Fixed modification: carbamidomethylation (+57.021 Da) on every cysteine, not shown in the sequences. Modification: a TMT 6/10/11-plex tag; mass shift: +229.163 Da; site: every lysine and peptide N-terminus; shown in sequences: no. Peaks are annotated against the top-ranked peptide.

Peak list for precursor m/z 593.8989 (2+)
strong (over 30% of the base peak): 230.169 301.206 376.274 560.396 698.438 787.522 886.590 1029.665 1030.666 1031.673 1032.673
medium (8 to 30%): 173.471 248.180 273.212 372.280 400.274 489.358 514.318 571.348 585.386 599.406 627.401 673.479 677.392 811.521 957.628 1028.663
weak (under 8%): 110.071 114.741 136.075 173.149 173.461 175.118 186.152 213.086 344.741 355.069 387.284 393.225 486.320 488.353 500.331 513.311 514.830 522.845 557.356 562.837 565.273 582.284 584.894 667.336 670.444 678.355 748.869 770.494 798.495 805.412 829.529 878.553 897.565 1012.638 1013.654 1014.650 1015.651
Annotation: 376.274 (y1 +K) | 489.358 (y2 +L) | 560.396 (y3 +A) | 673.479 (y4 +L) | 787.522 (y5 +N) | 886.590 (y6 +V) | 301.206 (b1 +A) | 400.274 (b2 +V) | 514.318 (b3 +N) | 627.401 (b4 +L) | 698.438 (b5 +A) | 811.521 (b6 +L) | 770.494 (y5-NH3) | 273.212 (a1) | 372.280 (a2) | 486.320 (a3) | 599.406 (a4) | 670.444 (a5) | 584.894 (parent-H2O^2+) | 585.386 (parent-NH3^2+) | 230.169 (whole tag)
Proposed peptide: AVNLALK (secure, 99%)
Modified residues: only the fixed ones
Molecular formula: C49[13C]8H101N11[15N]2O13
Calculated mass: 1185.7851 Da
Mass error: -1.6 ppm
Intensity explained: 50%
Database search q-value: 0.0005

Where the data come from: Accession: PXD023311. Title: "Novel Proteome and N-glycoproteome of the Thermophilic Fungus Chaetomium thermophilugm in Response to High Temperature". The sample was sourced from Thermochaetoides thermophila. The sample: strain: CGMCC 3.17990; material: mycelium; medium: CCM medium; time: 3 days growth; temperature: 30, 50 and 55 °C mixed in one TMT set; fraction: 7. The protein sample was treated with trypsin for digestion. Instrument: Q Exactive Plus, HCD.